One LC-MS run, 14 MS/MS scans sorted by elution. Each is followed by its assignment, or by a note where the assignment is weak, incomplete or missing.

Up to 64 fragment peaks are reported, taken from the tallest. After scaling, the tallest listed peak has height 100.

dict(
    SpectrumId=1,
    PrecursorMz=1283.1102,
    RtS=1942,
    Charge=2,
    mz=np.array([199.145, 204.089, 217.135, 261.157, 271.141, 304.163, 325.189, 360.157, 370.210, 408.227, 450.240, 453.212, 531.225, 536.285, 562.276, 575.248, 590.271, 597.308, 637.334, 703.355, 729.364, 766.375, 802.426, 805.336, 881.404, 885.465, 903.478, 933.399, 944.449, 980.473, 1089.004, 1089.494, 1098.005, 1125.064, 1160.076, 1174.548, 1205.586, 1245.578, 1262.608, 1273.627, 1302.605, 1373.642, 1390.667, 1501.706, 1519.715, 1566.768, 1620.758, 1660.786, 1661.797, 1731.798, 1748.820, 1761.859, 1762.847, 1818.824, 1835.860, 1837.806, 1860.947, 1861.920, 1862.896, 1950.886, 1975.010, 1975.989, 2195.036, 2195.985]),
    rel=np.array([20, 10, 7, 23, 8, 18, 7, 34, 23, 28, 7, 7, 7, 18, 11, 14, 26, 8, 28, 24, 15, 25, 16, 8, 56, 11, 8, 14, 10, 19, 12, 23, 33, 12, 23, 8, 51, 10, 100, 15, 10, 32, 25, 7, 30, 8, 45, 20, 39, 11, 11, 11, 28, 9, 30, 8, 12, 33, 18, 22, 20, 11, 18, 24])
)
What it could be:
1. VVGNPFDSQTEQGPQVDETQFNK isolated at M+1 (0.99)
Peaks accounted for: 199.145 [b2], 261.157 [y2], 271.141 [internal VGN], 325.189 [internal PQV], 360.157 [internal PFD], 370.210 [b4], 408.227 [y3], 450.240 [b5-17], 536.285 [y4], 575.248 [internal PFDSQ], 597.308 [b6-17], 637.334 [y5], 729.364 [b7], 766.375 [y6], 881.404 [y7], 944.449 [b9], 980.473 [y8], 1089.004 [y19-18^2+], 1089.494 [y19-17^2+], 1098.005 [y19^2+], 1174.548 [b11], 1205.586 [y10], 1245.578 [y11-17], 1262.608 [y11], 1302.605 [b12], 1373.642 [y12-17], 1390.667 [y12], 1501.706 [y13-18], 1519.715 [y13], 1620.758 [y14], 1731.798 [y15-17], 1748.820 [y15], 1818.824 [y16-17], 1835.860 [y16], 1950.886 [y17]

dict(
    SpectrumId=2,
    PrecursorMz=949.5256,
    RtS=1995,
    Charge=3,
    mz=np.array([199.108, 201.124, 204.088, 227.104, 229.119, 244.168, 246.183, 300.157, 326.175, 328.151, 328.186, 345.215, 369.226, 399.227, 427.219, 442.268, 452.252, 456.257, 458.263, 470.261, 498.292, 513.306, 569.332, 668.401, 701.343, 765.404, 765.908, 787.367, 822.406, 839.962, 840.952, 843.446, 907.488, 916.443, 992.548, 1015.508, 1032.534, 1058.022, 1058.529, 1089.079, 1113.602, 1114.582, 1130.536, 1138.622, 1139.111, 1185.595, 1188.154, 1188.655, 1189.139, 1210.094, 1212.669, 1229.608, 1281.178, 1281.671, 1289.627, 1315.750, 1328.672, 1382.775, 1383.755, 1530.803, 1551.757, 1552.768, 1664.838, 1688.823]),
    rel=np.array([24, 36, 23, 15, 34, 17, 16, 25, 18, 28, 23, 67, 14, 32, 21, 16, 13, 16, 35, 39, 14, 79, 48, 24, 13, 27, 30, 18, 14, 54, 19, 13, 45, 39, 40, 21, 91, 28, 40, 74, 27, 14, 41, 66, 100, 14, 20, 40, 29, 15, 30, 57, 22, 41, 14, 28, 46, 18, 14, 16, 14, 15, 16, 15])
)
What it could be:
1. AVLGEVVLYSGARPPSQQPGPEVPAPTK isolated at M+2 (0.90)
Peaks accounted for: 300.157 [internal LGE], 326.175 [internal PEV], 328.186 [y3-17], 345.215 [y3], 399.227 [y4-17], 442.268 [a5], 452.252 [b5-18], 470.261 [b5], 513.306 [y5], 569.332 [b6], 668.401 [b7], 765.404 [y15^2+], 765.908 [y15^2+ isotope], 907.488 [y18^2+], 992.548 [y10], 1032.534 [y20^2+], 1089.079 [y21^2+], 1138.622 [y22^2+], 1188.154 [y23^2+], 1188.655 [y23^2+ isotope], 1281.178 [y25^2+], 1281.671 [y25^2+ isotope], 1315.750 [b13]

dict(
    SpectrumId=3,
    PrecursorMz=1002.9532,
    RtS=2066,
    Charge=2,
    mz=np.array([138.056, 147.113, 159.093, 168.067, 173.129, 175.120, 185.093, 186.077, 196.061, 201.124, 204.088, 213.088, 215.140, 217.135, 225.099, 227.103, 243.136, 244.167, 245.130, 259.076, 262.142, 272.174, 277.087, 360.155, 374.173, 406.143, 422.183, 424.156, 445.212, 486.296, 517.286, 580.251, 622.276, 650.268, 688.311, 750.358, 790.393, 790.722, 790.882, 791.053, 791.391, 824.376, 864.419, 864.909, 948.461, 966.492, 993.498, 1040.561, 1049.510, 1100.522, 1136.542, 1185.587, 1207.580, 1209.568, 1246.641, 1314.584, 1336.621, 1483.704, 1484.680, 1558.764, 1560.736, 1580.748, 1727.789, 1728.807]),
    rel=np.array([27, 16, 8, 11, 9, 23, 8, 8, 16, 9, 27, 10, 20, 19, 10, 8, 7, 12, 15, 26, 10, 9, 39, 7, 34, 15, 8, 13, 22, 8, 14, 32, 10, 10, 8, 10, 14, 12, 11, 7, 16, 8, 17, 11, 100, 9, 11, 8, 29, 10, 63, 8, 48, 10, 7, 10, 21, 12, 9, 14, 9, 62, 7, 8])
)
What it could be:
1. EM(+15.99)FPFEASTPTGISASC(+57.02)R isolated at M+1 (0.99)
Peaks accounted for: 173.129 [internal IS-28], 175.120 [y1], 201.124 [internal IS], 213.088 [b2-64], 217.135 [internal FP-28], 245.130 [internal FP], 259.076 [b2-18], 277.087 [b2], 360.155 [b3-64], 374.173 [internal PFE], 406.143 [b3-18], 422.183 [y3], 424.156 [b3], 445.212 [internal PFEA], 580.251 [y5], 650.268 [b5-18], 750.358 [y7], 790.882 [y15^2+], 864.419 [y16^2+], 948.461 [y9], 1049.510 [y10], 1136.542 [y11], 1207.580 [y12], 1336.621 [y13], 1483.704 [y14], 1580.748 [y15]

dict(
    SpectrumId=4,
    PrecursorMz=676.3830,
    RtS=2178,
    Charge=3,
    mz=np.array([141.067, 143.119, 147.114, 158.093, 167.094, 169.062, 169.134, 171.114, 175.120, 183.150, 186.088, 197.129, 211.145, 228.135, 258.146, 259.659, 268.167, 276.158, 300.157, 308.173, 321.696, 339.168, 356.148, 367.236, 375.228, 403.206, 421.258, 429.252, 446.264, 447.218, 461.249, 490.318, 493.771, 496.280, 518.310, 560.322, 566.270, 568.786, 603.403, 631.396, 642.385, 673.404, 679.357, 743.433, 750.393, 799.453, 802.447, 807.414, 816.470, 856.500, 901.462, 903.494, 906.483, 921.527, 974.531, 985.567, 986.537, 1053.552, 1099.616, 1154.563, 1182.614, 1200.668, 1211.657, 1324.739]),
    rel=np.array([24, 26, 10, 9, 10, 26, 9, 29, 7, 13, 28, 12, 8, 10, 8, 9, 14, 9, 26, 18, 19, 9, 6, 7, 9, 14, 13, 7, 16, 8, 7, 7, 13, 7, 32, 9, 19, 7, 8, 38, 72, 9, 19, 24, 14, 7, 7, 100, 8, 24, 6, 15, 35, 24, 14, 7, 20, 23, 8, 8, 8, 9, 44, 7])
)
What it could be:
1. ANPILH(+57.02)IPEELTPVAVEK (0.70)
Peaks accounted for: 147.114 [y1], 158.093 [a2], 169.062 [b2-17], 186.088 [b2], 258.146 [y2-18], 268.167 [internal PVA], 276.158 [y2], 300.157 [internal AVE], 321.696 [y6^2+], 356.148 [internal PEE], 367.236 [internal PVAV], 375.228 [y3], 421.258 [internal ILH(+57.02)], 446.264 [y4], 496.280 [internal PVAVE], 518.310 [internal PILH(+57.02)], 631.396 [internal PILH(+57.02)I], 642.385 [y6], 743.433 [y7], 799.453 [b7-17], 816.470 [b7], 921.527 [y16^2+], 985.567 [y9], 1211.657 [y11], 1324.739 [y12]

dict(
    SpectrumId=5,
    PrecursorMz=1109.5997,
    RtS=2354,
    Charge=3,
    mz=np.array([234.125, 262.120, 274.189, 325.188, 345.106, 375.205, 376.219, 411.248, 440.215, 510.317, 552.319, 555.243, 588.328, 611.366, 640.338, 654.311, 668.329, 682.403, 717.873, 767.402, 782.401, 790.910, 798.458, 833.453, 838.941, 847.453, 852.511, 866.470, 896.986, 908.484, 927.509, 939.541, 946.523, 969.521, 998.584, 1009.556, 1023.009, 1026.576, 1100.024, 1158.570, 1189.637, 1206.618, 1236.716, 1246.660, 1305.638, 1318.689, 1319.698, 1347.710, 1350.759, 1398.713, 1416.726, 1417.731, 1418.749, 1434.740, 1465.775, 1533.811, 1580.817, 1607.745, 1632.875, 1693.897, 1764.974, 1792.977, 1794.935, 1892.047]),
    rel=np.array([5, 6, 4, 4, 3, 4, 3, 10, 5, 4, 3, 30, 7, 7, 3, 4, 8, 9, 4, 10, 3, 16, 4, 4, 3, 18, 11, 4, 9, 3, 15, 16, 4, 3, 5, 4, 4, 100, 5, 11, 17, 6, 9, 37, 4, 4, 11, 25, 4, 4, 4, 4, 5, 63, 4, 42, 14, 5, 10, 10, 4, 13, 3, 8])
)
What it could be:
1. NFIGRPLEVPLNDDLVVSTGYSSGLATVHVR isolated at M+1 (0.95)
Peaks accounted for: 234.125 [a2], 262.120 [b2], 274.189 [y2], 325.188 [internal PLN], 345.106 [internal NDD], 375.205 [b3], 411.248 [y3], 440.215 [internal PLND], 510.317 [y4], 555.243 [internal PLNDD], 588.328 [b5], 611.366 [y5], 668.329 [internal PLNDDL], 682.403 [y6], 717.873 [y14^2+], 767.402 [y15^2+], 782.401 [b14-17^2+], 790.910 [b14^2+], 838.941 [b15-17^2+], 847.453 [b15^2+], 852.511 [y8], 896.986 [b16^2+], 927.509 [b8], 939.541 [y9], 946.523 [b17^2+], 998.584 [a9], 1009.556 [b9-17], 1026.576 [b9], 1189.637 [y11], 1236.716 [b11], 1246.660 [y12], 1347.710 [y13], 1350.759 [b12], 1416.726 [y14-18], 1417.731 [y14-18 isotope], 1434.740 [y14], 1465.775 [b13], 1533.811 [y15], 1580.817 [b14], 1632.875 [y16], 1693.897 [b15], 1764.974 [a16], 1792.977 [b16], 1892.047 [b17]

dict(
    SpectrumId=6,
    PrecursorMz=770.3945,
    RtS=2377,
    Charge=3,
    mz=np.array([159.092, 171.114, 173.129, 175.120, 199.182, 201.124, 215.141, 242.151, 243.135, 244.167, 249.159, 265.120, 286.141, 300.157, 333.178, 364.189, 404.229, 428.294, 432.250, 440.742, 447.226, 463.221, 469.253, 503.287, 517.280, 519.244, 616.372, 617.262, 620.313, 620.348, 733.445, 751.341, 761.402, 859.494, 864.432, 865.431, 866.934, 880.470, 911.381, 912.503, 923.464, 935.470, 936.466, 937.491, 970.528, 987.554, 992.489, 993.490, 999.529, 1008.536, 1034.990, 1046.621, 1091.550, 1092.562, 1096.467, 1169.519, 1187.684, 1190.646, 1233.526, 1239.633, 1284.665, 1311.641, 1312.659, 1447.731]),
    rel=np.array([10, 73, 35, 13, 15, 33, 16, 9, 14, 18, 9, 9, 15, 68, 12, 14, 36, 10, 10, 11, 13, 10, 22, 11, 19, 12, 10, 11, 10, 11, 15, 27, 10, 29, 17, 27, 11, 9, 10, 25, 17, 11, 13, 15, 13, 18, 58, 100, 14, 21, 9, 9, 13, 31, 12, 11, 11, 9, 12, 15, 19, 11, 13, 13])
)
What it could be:
1. SLYVSVTVILHSGSDM(+15.99)VEAER isolated at M+1 (0.75)
Peaks accounted for: 173.129 [a2], 175.120 [y1], 201.124 [b2], 364.189 [b3], 617.262 [y11^2+], 923.464 [y17^2+], 1096.467 [y10], 1169.519 [y11-64], 1233.526 [y11]

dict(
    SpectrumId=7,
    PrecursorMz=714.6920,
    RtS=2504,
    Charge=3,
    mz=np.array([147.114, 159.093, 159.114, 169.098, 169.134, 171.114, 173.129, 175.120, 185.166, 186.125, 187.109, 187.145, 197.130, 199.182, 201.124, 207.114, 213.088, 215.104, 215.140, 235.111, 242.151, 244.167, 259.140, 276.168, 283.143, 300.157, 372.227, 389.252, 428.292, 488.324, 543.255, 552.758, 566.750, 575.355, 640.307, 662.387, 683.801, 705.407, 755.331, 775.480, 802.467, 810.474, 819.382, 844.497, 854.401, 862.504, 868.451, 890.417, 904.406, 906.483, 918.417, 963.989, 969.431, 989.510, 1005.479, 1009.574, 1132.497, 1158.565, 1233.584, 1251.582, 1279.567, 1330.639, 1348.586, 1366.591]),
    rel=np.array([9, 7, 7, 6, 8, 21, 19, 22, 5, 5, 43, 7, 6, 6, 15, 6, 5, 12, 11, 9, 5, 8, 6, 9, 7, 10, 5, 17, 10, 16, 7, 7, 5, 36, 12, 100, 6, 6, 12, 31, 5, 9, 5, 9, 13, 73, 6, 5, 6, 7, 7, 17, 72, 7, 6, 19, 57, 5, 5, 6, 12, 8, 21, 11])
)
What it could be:
1. DVDGRPVDDYFSLSSVLTR isolated at M+1 (0.99)
Peaks accounted for: 169.134 [internal PV-28], 173.129 [internal SL-28], 175.120 [y1], 186.125 [y3-18^2+], 187.109 [a2], 187.145 [internal LT-28], 197.130 [internal PV], 201.124 [internal SL], 207.114 [internal FS-28], 215.104 [b2], 215.140 [internal LT], 235.111 [internal FS], 259.140 [y2-17], 276.168 [y2], 372.227 [y3-17], 389.252 [y3], 488.324 [y4], 543.255 [b5], 566.750 [b10^2+], 575.355 [y5], 640.307 [b6], 662.387 [y6], 683.801 [b12^2+], 775.480 [y7], 844.497 [y8-18], 854.401 [b8], 862.504 [y8], 906.483 [y16^2+], 963.989 [y17^2+], 969.431 [b9], 1009.574 [y9], 1132.497 [b10], 1279.567 [b11], 1348.586 [b12-18], 1366.591 [b12]

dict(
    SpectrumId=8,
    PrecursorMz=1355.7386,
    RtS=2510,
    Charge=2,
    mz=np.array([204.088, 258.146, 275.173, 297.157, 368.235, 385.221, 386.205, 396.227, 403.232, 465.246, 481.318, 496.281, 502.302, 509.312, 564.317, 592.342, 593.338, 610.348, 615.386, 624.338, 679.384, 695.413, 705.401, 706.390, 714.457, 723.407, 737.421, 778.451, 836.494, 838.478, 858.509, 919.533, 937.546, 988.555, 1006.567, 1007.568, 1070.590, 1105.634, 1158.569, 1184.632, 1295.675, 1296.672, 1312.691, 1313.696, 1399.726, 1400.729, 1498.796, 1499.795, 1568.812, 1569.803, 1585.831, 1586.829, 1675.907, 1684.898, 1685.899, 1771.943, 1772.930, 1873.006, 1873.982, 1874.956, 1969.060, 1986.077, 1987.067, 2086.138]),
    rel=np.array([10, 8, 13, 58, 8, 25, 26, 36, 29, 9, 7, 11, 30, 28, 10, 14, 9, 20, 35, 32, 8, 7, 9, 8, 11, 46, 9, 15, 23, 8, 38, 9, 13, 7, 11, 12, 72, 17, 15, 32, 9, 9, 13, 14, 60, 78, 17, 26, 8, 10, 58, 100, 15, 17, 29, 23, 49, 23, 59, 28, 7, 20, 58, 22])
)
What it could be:
1. VDLPAQVLTSVSVSQNPDGSVLVQQK isolated at M+2 (0.99)
Peaks accounted for: 258.146 [y2-17], 275.173 [y2], 297.157 [internal PAQ], 385.221 [y3-18], 386.205 [y3-17], 396.227 [internal PAQV], 403.232 [y3], 496.281 [b5], 502.302 [y4], 509.312 [internal PAQVL], 615.386 [y5], 624.338 [b6], 695.413 [a7], 705.401 [b7-18], 714.457 [y6], 723.407 [b7], 836.494 [b8], 858.509 [y8], 919.533 [b9-18], 937.546 [b9], 1006.567 [b10-18], 1007.568 [b10-18 isotope], 1070.590 [y10], 1105.634 [b11-18], 1184.632 [y11], 1295.675 [y12-17], 1296.672 [y12-17 isotope], 1312.691 [y12], 1313.696 [y12 isotope], 1399.726 [y13], 1400.729 [y13 isotope], 1498.796 [y14], 1499.795 [y14 isotope], 1568.812 [y15-17], 1569.803 [y15-17 isotope], 1585.831 [y15], 1586.829 [y15 isotope], 1684.898 [y16], 1685.899 [y16 isotope], 1771.943 [y17], 1986.077 [y19], 1987.067 [y19 isotope]

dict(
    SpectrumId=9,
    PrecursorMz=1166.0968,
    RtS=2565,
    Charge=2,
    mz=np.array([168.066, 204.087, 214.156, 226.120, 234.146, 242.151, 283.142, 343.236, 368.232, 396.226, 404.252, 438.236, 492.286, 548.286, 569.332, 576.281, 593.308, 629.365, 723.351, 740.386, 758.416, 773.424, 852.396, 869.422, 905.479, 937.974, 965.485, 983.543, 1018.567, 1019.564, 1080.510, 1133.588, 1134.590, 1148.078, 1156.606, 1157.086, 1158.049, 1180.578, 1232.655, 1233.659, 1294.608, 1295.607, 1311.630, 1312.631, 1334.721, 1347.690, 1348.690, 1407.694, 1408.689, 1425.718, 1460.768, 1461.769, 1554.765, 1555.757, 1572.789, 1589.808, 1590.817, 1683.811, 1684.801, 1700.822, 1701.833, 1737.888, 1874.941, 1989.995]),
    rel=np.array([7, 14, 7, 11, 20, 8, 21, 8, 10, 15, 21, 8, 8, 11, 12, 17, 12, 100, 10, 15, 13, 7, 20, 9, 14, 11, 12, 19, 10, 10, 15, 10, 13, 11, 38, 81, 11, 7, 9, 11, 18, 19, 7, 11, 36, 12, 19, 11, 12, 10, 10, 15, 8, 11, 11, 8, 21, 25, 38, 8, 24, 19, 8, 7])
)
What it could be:
1. QLVDHFEIDVDIFEPQGISK isolated at M+2 (0.99)
Peaks accounted for: 214.156 [a2], 226.120 [internal PQ], 234.146 [y2], 242.151 [b2], 283.142 [internal PQG], 396.226 [internal PQGI], 404.252 [y4], 438.236 [b4-18], 576.281 [b5-17], 593.308 [b5], 629.365 [y6], 723.351 [b6-17], 758.416 [y7], 852.396 [b7-17], 869.422 [b7], 905.479 [y8], 965.485 [b8-17], 1018.567 [y9], 1019.564 [y9 isotope], 1080.510 [b9-17], 1133.588 [y10], 1134.590 [y10 isotope], 1232.655 [y11], 1233.659 [y11 isotope], 1294.608 [b11-17], 1295.607 [b11-17 isotope], 1311.630 [b11], 1312.631 [b11 isotope], 1347.690 [y12], 1348.690 [y12 isotope], 1407.694 [b12-17], 1408.689 [b12-17 isotope], 1460.768 [y13], 1461.769 [y13 isotope], 1554.765 [b13-17], 1555.757 [b13-17 isotope], 1572.789 [y14-17], 1589.808 [y14], 1590.817 [y14 isotope], 1683.811 [b14-17], 1684.801 [b14-17 isotope], 1700.822 [b14], 1701.833 [b14 isotope]

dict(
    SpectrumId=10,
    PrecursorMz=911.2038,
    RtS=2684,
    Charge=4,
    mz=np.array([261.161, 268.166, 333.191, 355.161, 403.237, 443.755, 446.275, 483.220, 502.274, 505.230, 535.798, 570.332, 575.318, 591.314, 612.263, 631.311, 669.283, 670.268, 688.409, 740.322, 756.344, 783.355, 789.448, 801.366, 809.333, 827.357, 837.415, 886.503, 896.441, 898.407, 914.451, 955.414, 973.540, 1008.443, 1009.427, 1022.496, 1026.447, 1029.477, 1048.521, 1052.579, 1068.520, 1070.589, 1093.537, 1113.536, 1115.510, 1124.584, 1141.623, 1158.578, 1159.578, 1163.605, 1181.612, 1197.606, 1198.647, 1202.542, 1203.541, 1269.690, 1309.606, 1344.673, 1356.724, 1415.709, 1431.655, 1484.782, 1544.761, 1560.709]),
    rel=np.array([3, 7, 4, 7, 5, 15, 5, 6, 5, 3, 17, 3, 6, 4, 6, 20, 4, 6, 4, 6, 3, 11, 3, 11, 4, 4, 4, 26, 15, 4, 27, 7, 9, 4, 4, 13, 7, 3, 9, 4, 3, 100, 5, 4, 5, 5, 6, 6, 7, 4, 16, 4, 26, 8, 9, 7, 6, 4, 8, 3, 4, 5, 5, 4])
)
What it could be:
1. EGSLGDELLPLGYAEPEQQEGASAGAPSPTLELASR isolated at M+2 (0.98)
Peaks accounted for: 268.166 [internal PLG], 333.191 [y3], 355.161 [internal PEQ], 443.755 [y8^2+], 446.275 [y4], 483.220 [internal PEQQ], 535.798 [y10^2+], 575.318 [y5], 591.314 [y12-17^2+], 612.263 [internal PEQQE], 631.311 [internal PLGYAE], 669.283 [internal PEQQEG], 670.268 [b7-18], 688.409 [y6], 783.355 [b8-18], 789.448 [y7], 801.366 [b8], 886.503 [y8], 896.441 [b9-18], 914.451 [b9], 973.540 [y9], 1048.521 [y21^2+], 1052.579 [y10-18], 1070.589 [y10], 1124.584 [b11], 1141.623 [y11], 1163.605 [b12-18], 1181.612 [b12], 1198.647 [y12], 1269.690 [y13], 1344.673 [b13], 1356.724 [y14], 1415.709 [b14], 1484.782 [y16], 1544.761 [b15]

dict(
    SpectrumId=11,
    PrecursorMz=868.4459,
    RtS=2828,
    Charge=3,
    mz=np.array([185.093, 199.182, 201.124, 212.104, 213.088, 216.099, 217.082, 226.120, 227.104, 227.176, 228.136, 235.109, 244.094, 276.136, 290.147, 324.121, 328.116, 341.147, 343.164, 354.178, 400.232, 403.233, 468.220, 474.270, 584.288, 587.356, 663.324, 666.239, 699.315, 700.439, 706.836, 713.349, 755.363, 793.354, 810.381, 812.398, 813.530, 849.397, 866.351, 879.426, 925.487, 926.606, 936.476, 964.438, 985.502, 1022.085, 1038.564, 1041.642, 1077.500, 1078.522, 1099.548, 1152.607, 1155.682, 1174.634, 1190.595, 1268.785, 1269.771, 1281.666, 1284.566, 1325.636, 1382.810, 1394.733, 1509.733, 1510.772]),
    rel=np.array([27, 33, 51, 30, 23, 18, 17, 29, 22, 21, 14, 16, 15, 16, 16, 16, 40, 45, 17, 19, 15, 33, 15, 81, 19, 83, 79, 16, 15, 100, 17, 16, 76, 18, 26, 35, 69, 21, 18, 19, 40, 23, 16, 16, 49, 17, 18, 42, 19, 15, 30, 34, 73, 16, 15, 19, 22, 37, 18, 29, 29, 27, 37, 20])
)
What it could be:
1. SISENGYDPQQNLNDLLLLALDR isolated at M+2 (0.35)
2. SISEN(+0.98)GYDPQQNLNDLLLLALDR isolated at M+1 (0.35)
3. SISENGYDPQ(+0.98)QNLNDLLLLALDR isolated at M+1 (0.10)
4. SISENGYDPQQ(+0.98)NLNDLLLLALDR isolated at M+1 (0.10)
The extra dalton could be deamidation or an isotope peak.
Peaks accounted for under the best match: 201.124 [b2], 290.147 [y2], 341.147 [internal DPQ], 343.164 [internal LND], 354.178 [internal PQQ], 403.233 [y3], 468.220 [internal PQQN], 474.270 [y4], 587.356 [y5], 700.439 [y6], 813.530 [y7], 866.351 [b8], 926.606 [y8], 1041.642 [y9], 1155.682 [y10], 1382.810 [y12]

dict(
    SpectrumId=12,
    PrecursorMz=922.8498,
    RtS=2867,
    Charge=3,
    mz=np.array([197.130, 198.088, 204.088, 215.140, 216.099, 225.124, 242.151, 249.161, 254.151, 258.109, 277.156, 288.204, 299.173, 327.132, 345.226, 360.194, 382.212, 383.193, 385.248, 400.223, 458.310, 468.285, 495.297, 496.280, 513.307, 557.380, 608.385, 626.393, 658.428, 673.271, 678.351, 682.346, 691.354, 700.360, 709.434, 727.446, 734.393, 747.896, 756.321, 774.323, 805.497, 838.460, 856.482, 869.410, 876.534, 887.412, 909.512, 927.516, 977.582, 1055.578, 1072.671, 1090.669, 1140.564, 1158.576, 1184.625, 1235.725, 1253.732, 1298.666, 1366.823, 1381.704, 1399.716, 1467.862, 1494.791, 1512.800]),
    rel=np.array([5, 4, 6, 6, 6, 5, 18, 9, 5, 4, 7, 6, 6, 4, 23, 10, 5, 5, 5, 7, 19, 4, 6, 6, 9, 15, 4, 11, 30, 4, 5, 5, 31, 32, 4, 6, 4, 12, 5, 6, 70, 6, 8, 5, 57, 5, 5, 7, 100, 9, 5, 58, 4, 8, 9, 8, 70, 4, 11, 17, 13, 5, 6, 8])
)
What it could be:
1. LQGTLLTEAQENTLYLTAFTVIGIR isolated at M+1 (0.99)
Peaks accounted for: 197.130 [internal TL-18], 198.088 [internal NT-18], 215.140 [internal TL], 216.099 [internal NT], 225.124 [b2-17], 242.151 [b2], 249.161 [internal LY-28], 258.109 [internal QE], 277.156 [internal LY], 288.204 [y2], 299.173 [b3], 345.226 [y3], 382.212 [b4-18], 383.193 [b4-17], 385.248 [internal GTLL], 400.223 [b4], 458.310 [y4], 495.297 [b5-18], 496.280 [b5-17], 513.307 [b5], 557.380 [y5], 608.385 [b6-18], 626.393 [b6], 658.428 [y6], 709.434 [b7-18], 805.497 [y7], 856.482 [b8], 876.534 [y8], 909.512 [b9-18], 927.516 [b9], 977.582 [y9], 1055.578 [b10], 1090.669 [y10], 1184.625 [b11], 1235.725 [y11-18], 1253.732 [y11], 1298.666 [b12], 1366.823 [y12], 1381.704 [b13-18], 1399.716 [b13], 1467.862 [y13], 1494.791 [b14-18], 1512.800 [b14]

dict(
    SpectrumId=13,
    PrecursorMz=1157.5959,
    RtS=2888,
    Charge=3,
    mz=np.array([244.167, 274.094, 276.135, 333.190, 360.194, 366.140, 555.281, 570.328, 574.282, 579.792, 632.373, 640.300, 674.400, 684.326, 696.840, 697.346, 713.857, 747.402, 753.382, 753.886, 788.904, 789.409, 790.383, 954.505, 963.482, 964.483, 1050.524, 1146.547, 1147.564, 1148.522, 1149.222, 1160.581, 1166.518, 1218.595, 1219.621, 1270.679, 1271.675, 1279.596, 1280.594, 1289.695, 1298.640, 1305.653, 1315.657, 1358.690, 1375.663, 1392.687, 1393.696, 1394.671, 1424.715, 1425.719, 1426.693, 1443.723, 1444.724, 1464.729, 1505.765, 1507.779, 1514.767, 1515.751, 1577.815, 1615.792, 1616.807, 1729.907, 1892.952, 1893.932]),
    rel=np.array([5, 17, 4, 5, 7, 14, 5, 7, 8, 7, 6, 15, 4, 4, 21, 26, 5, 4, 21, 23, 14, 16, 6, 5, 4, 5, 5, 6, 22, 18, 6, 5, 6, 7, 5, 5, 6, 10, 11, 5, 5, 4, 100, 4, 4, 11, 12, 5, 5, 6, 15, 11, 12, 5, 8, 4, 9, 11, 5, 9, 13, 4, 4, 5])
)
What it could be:
1. APSAEVEMTSYLLLAYLTAQPAPSSEDLSVASR isolated at M+3 (0.98)
Peaks accounted for: 333.190 [y3], 555.281 [b6], 574.282 [y11^2+], 632.373 [y6], 684.326 [b7], 713.857 [y14-17^2+], 747.402 [y7], 963.482 [y9], 964.483 [y9 isotope], 1050.524 [y10], 1147.564 [y11], 1148.522 [b11-18], 1166.518 [b11], 1218.595 [y12], 1279.596 [b12], 1280.594 [b12 isotope], 1298.640 [y13-17], 1315.657 [y13], 1392.687 [b13], 1393.696 [b13 isotope], 1425.719 [y14-18], 1426.693 [y14-17], 1443.723 [y14], 1444.724 [y14 isotope], 1505.765 [b14], 1514.767 [y15], 1615.792 [y16], 1616.807 [y16 isotope]

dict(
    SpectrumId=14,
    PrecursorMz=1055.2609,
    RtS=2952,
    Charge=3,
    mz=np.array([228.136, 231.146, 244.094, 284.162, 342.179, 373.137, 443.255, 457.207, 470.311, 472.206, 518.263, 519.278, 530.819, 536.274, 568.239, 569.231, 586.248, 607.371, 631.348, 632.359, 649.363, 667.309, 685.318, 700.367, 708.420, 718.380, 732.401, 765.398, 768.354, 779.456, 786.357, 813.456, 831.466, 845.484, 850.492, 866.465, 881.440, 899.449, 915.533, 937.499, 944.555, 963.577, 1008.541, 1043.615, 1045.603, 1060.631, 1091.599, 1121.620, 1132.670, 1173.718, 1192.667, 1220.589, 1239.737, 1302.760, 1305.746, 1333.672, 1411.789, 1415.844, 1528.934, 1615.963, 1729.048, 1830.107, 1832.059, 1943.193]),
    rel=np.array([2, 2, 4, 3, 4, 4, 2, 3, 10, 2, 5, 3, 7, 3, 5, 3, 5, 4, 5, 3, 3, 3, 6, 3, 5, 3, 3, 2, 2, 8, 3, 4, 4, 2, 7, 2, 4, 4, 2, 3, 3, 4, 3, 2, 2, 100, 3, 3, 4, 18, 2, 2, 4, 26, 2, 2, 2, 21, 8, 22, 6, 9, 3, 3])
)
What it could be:
1. GGVQDEVTLSAYITISLLEIPLAATHPVVR isolated at M+1 (0.99)
Peaks accounted for: 228.136 [internal VQ], 244.094 [internal QD], 342.179 [b4], 373.137 [internal QDE], 443.255 [internal EVTL], 457.207 [b5], 470.311 [y4], 472.206 [internal VQDE], 530.819 [y10^2+], 568.239 [b6-18], 569.231 [b6-17], 586.248 [b6], 607.371 [y5], 667.309 [b7-18], 685.318 [b7], 708.420 [y6], 768.354 [b8-18], 779.456 [y7], 850.492 [y8], 881.440 [b9-18], 899.449 [b9], 963.577 [y9], 1043.615 [y10-17], 1060.631 [y10], 1132.670 [y21^2+], 1173.718 [y11], 1220.589 [b12], 1239.737 [y23^2+], 1302.760 [y12], 1333.672 [b13], 1415.844 [y13], 1528.934 [y14], 1615.963 [y15], 1729.048 [y16], 1830.107 [y17], 1943.193 [y18]

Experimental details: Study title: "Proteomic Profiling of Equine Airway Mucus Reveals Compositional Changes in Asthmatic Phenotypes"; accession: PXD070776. Taxonomy: Equus caballus. The study asks how the protein composition of airway mucus changes in equine asthma. Mucus was isolated from bronchoalveolar lavage fluid of healthy horses and of horses with mild to moderate or severe asthma, mostly in technical triplicate, and quantified by label-free proteomics. The sample: material: airway mucus from bronchoalveolar lavage fluid; extract: Alcian Blue precipitated mucus pellet, FASP tryptic digest. Proteolysis was carried out with trypsin. Instrument: Q Exactive HF, HCD.